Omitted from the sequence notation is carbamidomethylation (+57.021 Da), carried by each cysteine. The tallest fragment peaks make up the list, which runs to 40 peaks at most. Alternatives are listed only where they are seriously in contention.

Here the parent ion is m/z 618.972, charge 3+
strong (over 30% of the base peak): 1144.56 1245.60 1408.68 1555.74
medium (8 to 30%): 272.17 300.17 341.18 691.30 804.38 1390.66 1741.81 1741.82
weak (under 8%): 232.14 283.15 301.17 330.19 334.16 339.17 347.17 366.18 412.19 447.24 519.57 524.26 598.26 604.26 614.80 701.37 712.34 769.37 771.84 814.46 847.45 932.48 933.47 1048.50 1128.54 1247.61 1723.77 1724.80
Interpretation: LWFYTPDKLSQEDGR
Assignment confidence: almost certain
Mods: none
Chemical formula: C85H123N21O26
Calculated monoisotopic mass: 1853.8948 Da
Intensity explained: 84%
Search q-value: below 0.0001
Organism: Caulobacter vibrioides
Neutral mass: 1853.894 Da
Residues whose order the peaks leave open: Q11-E12, G14-R15
Ion assignments: {"232.14": "y2+", "272.17": "a2+", "300.17": "b2+", "334.16": "WF internal", "341.18": "PDK internal", "347.17": "y3+", "412.19": "FYT internal", "447.24": "b3+", "524.26": "y9++", "598.26": "WFYT internal", "604.26": "y5+", "614.80": "y11-NH3++", "691.30": "y6+", "769.37": "y13-H2O++", "804.38": "y7+", "932.48": "y8+", "1144.56": "y10+", "1245.60": "y11+", "1390.66": "y12-H2O+", "1408.68": "y12+", "1555.74": "y13+", "1724.80": "y14-NH3+", "1741.82": "y14+"}

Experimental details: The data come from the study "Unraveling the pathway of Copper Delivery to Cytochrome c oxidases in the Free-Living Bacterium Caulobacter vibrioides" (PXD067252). This sample is of Caulobacter vibrioides NA1000 origin. Cleavage enzyme: trypsin. Spectrometer: timsTOF Pro.